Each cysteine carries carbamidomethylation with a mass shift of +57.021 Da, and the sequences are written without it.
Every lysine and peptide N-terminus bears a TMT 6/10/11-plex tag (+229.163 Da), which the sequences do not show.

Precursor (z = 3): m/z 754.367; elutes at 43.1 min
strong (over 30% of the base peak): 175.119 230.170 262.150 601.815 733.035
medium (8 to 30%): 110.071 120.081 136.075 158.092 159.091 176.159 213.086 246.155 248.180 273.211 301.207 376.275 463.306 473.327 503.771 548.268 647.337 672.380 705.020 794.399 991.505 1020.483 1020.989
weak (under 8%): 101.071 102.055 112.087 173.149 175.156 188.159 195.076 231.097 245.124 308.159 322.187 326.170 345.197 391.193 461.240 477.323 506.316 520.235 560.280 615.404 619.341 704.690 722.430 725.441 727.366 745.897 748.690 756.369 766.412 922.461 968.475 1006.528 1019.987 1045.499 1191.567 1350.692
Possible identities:
* ACSVFQM(ox)ADKEEESR, 0.99
Mods: oxidation on M7; Molecular formula: C88[13C]8H155N23[15N]2O33S2; Theoretical neutral mass: 2260.0870 Da; Intensity explained: 55%; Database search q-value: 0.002; Protein match: Antiviral innate immune response receptor RIG-I (Rigi, Q6Q899); Protein's organism: Mus musculus; Order taken from the database: M7-D9, K10-E11
Explained peaks: immonium Q (101.071), immonium E (102.055), immonium R-NH3 (112.087), immonium F (120.081), y1-NH3 (158.092), y1 (175.119), cleaved tag (230.170), y2-NH3 (245.124), y2 (262.150), a1 (273.211), b1 (301.207), y3 (391.193), b2 (461.240), y6++ (503.771), y4 (520.235), b3 (548.268), a4 (619.341), b4 (647.337), precursor-CH4SO+++ (733.035), precursor-NH3+++ (748.690), a5 (766.412), b5 (794.399), b6 (922.461), y6 (1006.528), b9-CH4SO (1191.567)

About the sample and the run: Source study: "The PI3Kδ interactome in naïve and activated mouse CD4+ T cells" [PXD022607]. Origin (species): Mus musculus. The protein sample was treated with trypsin for digestion. Acquisition: HCD on Q Exactive Plus.